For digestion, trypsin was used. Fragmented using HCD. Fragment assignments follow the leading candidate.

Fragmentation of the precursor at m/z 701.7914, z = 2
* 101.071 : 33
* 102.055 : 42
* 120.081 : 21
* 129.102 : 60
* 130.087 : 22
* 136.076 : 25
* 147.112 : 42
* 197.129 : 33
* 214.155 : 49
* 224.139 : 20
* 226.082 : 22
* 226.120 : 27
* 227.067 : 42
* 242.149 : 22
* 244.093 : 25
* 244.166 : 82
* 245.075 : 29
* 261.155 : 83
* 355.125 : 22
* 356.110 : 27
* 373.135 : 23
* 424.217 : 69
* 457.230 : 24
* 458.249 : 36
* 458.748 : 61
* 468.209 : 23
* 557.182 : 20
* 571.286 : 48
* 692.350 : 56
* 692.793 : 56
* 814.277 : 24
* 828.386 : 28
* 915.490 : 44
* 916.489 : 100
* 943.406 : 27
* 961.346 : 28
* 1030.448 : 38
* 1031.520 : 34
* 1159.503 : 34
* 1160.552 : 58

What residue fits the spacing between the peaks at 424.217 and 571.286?
The spacing of 147.069 matches phenylalanine (F), whose residue mass is 147.068.

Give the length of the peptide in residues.
11 residues.

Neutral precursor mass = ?
1401.568 Da, where the mass equals 2 times (m/z − 1.00728).

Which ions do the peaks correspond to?
101.071 is a1 | 102.055 is E immonium | 120.081 is F immonium | 129.102 is y1-H2O | 130.087 is y1-NH3 | 136.076 is Y immonium | 147.112 is y1 | 226.082 is b2-H2O | 227.067 is b2-NH3 | 244.093 is b2 | 245.075 is int. DE | 261.155 is y2 | 355.125 is b3-H2O | 356.110 is b3-NH3 | 373.135 is b3 | 424.217 is y3 | 557.182 is b5-H2O | 571.286 is y4 | 814.277 is b7-H2O | 828.386 is y6 | 943.406 is y7 | 961.346 is b8-H2O | 1030.448 is y8

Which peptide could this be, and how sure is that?
QDESDEQFYNK (very strong)

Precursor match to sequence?
From the calculated m/z, 701.7915, an error of -0.1 ppm follows.

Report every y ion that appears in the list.
y1, y2, y3, y4, y6, y7 and y8.

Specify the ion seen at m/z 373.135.
m/z 373.135 = b3; the first 3 residues (QDE), charge 1+.

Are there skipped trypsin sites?
No site was missed.